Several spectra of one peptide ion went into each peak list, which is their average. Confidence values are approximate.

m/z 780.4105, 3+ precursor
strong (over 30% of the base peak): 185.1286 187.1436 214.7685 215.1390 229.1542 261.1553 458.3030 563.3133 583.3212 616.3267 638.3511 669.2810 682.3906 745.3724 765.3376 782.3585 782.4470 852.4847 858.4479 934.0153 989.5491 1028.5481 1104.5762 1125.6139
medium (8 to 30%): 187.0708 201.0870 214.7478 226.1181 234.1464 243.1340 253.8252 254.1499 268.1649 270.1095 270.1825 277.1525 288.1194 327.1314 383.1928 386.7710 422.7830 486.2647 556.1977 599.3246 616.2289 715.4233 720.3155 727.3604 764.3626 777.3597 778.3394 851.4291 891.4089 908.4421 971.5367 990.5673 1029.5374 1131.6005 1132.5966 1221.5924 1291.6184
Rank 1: EAVFKYALYEPGLLEPEGVSK
Confidence in the match: 0.90
Elemental formula: C110H167N23O33 | Intensity explained: 30% | Order taken from the database: E1-A2, V3-E10, P16-V19, S20-K21
Assigned peaks:
  201.0870 b2
  234.1464 y2
  268.1649 PGL internal
  383.1928 PEGV internal
  486.2647 y9 2+
  563.3133 y11 2+
  616.3267 y6
  727.3604 y7-H2O
  745.3724 y7
  858.4479 y8
  971.5367 y9
  1028.5481 y10
  1029.5374 y10 iso1
  1125.6139 y11

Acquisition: The specimen is from Escherichia coli. MS2 fragmentation method: HCD.